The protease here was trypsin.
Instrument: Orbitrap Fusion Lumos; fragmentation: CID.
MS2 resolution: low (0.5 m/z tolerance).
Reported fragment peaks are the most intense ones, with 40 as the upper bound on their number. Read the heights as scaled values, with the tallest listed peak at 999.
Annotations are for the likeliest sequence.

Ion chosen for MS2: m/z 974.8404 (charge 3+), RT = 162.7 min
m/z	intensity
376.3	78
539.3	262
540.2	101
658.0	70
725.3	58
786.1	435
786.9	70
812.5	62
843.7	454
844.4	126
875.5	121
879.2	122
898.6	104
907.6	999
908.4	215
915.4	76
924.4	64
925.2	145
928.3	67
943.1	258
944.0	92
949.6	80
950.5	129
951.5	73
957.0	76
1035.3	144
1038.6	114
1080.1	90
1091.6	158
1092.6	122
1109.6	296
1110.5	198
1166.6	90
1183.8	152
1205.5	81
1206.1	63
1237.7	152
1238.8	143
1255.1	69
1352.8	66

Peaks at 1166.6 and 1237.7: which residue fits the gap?
The peaks are 71.1 apart, matching alanine (A) with residue mass 71.0.

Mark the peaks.
  907.6 y15++
  843.7 y13++
  786.1 y12++
  1109.6 b11+
  539.3 y2+
  943.1 y16++
  1110.5 b11+ iso1
  1091.6 b11-H2O+ or y19++
  1237.7 b13+
  1183.8 b24-H2O++
  925.2 b19++
  1035.3 y18++
  1238.8 b13+ iso1
  950.5 b9-NH3+
  879.2 y14++
  1038.6 b10+
  898.6 y15-H2O++
  540.2 y2+ iso1
  1166.6 b12+
  1205.5 y21++
  949.6 b9-H2O+
  376.3 y1+
  951.5 b9-NH3+ iso1
  1255.1 y22++
  1352.8 b14+
  812.5 y5+

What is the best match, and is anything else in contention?
NNSVVQVLLAAGADPNLGDDFSSVYK(tmt) - 99%